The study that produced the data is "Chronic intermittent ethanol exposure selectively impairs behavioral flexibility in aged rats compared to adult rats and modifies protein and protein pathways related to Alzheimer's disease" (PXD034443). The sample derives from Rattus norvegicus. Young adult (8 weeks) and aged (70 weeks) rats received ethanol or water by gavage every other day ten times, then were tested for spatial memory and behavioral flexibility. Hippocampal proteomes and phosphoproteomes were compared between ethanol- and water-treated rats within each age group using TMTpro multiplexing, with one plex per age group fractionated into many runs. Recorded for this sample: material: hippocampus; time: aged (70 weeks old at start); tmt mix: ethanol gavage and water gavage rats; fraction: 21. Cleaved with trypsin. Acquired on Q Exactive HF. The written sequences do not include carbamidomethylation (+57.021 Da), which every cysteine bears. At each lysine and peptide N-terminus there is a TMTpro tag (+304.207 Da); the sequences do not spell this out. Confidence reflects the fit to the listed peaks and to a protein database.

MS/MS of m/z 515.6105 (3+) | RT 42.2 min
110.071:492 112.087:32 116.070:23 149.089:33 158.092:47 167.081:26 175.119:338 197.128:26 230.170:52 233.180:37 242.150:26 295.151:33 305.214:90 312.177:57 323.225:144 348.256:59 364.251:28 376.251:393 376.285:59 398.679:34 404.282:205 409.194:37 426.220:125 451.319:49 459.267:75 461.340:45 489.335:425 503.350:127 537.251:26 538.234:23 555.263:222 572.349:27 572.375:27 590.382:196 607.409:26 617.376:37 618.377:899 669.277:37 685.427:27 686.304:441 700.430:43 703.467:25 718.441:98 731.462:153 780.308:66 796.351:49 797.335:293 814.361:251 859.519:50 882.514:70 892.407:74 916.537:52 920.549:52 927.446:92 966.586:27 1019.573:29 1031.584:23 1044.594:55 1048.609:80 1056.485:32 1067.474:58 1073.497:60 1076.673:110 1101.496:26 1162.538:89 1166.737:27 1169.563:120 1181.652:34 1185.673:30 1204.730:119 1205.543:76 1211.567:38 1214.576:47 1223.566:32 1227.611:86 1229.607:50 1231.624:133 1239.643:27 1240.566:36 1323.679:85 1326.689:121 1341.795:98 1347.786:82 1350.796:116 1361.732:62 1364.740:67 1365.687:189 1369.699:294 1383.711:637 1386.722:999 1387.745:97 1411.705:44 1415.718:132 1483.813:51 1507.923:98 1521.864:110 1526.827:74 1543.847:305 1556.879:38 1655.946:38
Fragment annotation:
175.119 → y(1) +R
312.177 → y(2) +H
426.220 → y(3) +N
555.263 → y(4) +E
686.304 → y(5) +M
814.361 → y(6) +Q
927.446 → y(7) +L
1056.485 → y(8) +E
1169.563 → y(9) +L
376.251 → b(1) +A
489.335 → b(2) +L
618.377 → b(3) +E
731.462 → b(4) +L
859.519 → b(5) +Q
158.092 → y(1)-NH3
295.151 → y(2)-NH3
409.194 → y(3)-NH3
537.251 → y(4)-H2O
538.234 → y(4)-NH3
669.277 → y(5)-NH3
796.351 → y(6)-H2O
797.335 → y(6)-NH3
398.679 → y(6)-H2O 2+
348.256 → a(1)
461.340 → a(2)
590.382 → a(3)
703.467 → a(4)
242.150 → internal LQ
110.071 → immonium H
112.087 → immonium R-NH3
305.214 → intact tag
Top candidate: ALELQMENHR (0.99)
Molecular formula: C59[13C]7H110N18[15N]2O20S
Precursor mass error: -0.3 ppm
Matched intensity: 44%
Backbone bonds with an ion: 9 of 9
From protein: Kinesin heavy chain isoform 5A (Kif5a, Q6QLM7)
Location: 698-707
Taxon: Rattus norvegicus
Order taken from the database: none